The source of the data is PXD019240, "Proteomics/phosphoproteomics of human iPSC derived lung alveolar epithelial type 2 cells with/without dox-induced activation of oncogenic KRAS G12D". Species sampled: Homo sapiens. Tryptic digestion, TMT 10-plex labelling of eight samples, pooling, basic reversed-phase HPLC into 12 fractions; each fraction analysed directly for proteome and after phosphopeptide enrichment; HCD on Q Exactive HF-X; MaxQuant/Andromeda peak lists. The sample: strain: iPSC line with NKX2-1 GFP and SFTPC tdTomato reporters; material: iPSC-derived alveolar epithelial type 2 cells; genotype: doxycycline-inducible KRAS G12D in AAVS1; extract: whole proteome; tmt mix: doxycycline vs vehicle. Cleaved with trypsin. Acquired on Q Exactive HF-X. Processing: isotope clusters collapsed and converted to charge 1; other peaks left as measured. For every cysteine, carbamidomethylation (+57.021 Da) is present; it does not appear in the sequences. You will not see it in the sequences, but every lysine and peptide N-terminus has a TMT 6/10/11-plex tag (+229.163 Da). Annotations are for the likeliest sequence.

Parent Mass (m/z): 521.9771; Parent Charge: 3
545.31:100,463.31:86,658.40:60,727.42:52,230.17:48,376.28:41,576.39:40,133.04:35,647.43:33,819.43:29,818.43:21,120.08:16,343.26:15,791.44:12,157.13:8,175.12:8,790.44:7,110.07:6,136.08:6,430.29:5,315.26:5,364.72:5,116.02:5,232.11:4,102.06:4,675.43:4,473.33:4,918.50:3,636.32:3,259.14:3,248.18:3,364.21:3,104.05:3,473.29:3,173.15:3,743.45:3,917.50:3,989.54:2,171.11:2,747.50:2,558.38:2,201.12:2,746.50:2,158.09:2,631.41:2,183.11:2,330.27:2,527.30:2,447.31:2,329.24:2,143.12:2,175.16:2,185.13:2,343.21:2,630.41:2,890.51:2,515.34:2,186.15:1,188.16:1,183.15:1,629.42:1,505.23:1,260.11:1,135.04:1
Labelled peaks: b3+ at 545.31, y2+ at 463.31, b4+ at 658.40, cleaved tag at 230.17, y1+ at 376.28, y3+ at 576.39, C(cam) immonium at 133.04, y4+ at 647.43, b5+ at 818.43, b1+ at 343.26, internal AL-CO at 157.13, a5+ at 790.44, b2+ at 430.29, a1+ at 315.26, internal CV-CO at 232.11, b6+ at 917.50, internal VA at 171.11, y3-H2O+ at 558.38, internal LS at 201.12, y5+ at 746.50, internal LS-H2O at 183.11, b3-H2O+ at 527.30, internal VA-CO at 143.12, internal AL at 185.13, y4-NH3+ at 630.41, y4-H2O+ at 629.42, internal CV at 260.11
Rank 1: ISDLCVALSK
Certainty: high
Mods: only the fixed ones; Molecular formula: C63[13C]8H124N14[15N]2O20S; Calculated monoisotopic mass: 1562.9108 Da; Error: -0.8 ppm; Intensity explained: 72%; Bond coverage: 9 of 9; Source protein: Ubiquitin carboxyl-terminal hydrolase 11 (USP11, P51784); Location: 522-531; Neutral mass: 1562.909 Da; Order not shown by the fragments: none